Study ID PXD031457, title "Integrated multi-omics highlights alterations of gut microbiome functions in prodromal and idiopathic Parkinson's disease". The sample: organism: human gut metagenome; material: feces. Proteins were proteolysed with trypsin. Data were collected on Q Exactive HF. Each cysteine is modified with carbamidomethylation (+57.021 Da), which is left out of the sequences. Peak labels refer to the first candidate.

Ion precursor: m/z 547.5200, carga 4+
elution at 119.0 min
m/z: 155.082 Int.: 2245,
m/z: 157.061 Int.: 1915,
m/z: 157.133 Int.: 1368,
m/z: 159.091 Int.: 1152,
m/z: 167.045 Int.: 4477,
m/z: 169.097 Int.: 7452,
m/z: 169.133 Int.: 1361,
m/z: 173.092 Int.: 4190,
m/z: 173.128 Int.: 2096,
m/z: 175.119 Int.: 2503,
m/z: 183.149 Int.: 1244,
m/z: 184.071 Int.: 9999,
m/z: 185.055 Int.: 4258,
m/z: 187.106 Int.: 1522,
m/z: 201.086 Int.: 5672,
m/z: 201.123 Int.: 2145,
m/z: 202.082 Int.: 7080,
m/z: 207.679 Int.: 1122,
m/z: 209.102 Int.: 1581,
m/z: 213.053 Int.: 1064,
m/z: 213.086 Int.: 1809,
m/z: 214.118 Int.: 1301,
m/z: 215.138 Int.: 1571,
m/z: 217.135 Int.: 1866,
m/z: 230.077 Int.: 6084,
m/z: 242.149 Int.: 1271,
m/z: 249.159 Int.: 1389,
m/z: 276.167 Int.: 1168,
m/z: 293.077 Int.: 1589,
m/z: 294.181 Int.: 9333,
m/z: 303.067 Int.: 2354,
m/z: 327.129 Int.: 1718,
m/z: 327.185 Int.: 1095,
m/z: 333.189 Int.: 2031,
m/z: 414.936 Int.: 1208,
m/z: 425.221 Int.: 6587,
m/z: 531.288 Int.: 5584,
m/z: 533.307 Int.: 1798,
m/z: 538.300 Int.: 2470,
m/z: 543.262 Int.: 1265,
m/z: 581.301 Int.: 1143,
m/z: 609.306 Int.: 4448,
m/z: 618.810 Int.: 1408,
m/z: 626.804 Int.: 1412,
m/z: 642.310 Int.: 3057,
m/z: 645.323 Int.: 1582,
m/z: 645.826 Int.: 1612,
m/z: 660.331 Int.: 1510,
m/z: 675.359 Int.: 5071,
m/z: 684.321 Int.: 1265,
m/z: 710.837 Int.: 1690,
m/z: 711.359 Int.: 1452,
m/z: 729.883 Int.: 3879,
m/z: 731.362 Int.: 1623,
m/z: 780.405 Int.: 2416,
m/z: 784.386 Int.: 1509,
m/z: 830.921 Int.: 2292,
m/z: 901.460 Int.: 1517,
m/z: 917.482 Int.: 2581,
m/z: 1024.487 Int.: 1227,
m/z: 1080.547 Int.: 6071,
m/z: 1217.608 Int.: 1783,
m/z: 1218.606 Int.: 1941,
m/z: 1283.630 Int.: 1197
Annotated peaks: 202.082 a2, 213.053 b2-NH3, 230.077 b2, 242.149 int GLA, 276.167 y2-H2O, 294.181 y2, 327.129 b3, 425.221 y3, 538.300 y4, 543.262 parent-NH3++++, 609.306 y9++, 675.359 y5, 729.883 y12++, 780.405 y13++, 830.921 y14++, 917.482 y7, 1080.547 y8, 1217.608 y9, 1218.606 y9 M+1
Proposed peptide: NDPAETTGLAHYLEHLMFK
Match probability: 0.99
Competing matches: none in contention
Modifications: none; Calculated mass: 2186.0466 Da; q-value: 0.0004; Observed mass: 2186.051 Da